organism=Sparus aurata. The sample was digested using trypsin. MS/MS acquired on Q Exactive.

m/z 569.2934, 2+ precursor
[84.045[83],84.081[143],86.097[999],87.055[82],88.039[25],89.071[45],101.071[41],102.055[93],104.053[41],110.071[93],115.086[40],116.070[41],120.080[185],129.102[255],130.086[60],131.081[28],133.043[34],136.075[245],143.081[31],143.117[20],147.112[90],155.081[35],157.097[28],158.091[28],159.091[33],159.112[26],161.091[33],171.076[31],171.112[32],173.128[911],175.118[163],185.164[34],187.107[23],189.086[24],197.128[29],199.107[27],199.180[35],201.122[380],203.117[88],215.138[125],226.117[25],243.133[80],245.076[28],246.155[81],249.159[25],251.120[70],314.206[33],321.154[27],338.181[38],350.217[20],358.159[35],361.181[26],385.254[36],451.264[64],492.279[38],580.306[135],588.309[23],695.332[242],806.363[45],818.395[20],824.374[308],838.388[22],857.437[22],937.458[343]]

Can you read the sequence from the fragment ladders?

At charge 2+, a precursor m/z of 569.2934 gives a neutral mass of 1136.572 Da.

Take water plus a proton (19.018) as the start and read the y series from the C-terminus:
y1 175.118: +156.100 = R
y2 338.181: +163.063 = Y
y3 451.264: +113.083 = L/I
y4 580.306: +129.042 = E
y5 695.332: +115.026 = D
y6 824.374: +129.042 = E
y7 937.458: +113.084 = L/I
Delta (MH+ - last y): 200.12 = a gap that could be L/I + S, or T + V

b ladder as read from the N-terminus, with a proton (1.007) as the base:
b2 201.122: +200.115 = a gap that could be L/I + S, or T + V
b3 314.206: +113.084 = L/I

Together the steps give (200.115 Da)LEDELYR, with each open stretch written as its mass. L is written for L/I.

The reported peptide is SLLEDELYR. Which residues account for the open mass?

The gap of 200.115 is SL, calculated 200.116.
Whole peptide: calculated 1136.571 Da, measured 1136.572.

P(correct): 99%
Labelled peaks:
- immonium E-H2O, 84.045
- immonium L/I, 86.097
- immonium D, 88.039
- immonium E, 102.055
- immonium Y, 136.075
- y1-NH3, 158.091
- a2, 173.128
- y1, 175.118
- b2, 201.122
- internal LE-CO, 215.138
- internal LE, 243.133
- internal ED, 245.076
- b3, 314.206
- y2-NH3, 321.154
- y2, 338.181
- internal LED, 358.159
- y3, 451.264
- y4, 580.306
- y5, 695.332
- y6-H2O, 806.363
- y6, 824.374
- y7, 937.458